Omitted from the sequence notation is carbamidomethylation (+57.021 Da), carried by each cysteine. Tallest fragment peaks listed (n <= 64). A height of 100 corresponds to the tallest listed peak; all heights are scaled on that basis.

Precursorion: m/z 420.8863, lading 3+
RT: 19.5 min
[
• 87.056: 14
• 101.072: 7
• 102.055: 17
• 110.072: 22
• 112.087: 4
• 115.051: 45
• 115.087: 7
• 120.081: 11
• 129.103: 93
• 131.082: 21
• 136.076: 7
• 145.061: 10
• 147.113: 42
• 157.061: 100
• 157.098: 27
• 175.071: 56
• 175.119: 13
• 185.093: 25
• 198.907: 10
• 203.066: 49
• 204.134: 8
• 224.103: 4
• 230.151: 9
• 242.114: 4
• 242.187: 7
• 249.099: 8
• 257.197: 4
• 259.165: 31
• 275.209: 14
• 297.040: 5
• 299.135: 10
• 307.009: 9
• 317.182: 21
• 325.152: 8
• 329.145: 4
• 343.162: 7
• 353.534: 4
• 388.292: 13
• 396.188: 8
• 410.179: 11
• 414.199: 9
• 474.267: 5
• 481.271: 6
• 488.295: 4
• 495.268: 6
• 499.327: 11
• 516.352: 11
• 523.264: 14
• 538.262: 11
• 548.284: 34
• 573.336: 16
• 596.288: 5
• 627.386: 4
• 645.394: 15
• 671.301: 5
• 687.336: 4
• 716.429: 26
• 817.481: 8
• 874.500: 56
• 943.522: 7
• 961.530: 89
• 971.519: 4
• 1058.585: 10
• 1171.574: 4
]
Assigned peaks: 147.113 is y1 +K, 275.209 is y2 +K, 388.292 is y3 +L, 516.352 is y4 +Q, 645.394 is y5 +E, 716.429 is y6 +A, 817.481 is y7 +T, 874.500 is y8 +G, 961.530 is y9 +S, 481.271 is y9++, 1058.585 is y10 +P, 353.534 is y10+++, 203.066 is b2 +SD, 129.103 is y1-H2O, 257.197 is y2-H2O, 499.327 is y4-NH3, 627.386 is y5-H2O, 943.522 is y9-H2O, 175.071 is a2, 224.103 is internal PSG-H2O, 242.114 is internal PSG, 329.145 is internal AEQ, 343.162 is internal PSGT, 414.199 is internal PSGTA, 101.072 is Imm-Q, 102.055 is Imm-E
What it could be:
1) SDPSGTAEQLKK (99%)
PTMs: none | Theoretical neutral mass: 1259.6357 Da | Error: +1.0 ppm | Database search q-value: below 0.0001 | Protein match: Putative membrane traffic protein (G4V9S3) | Neutral mass: 1259.637 Da

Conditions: organism=Schistosoma mansoni. Sample details: material: esophageal fragment; time: adult, 45 days after mouse infection. Proteins were proteolysed with trypsin.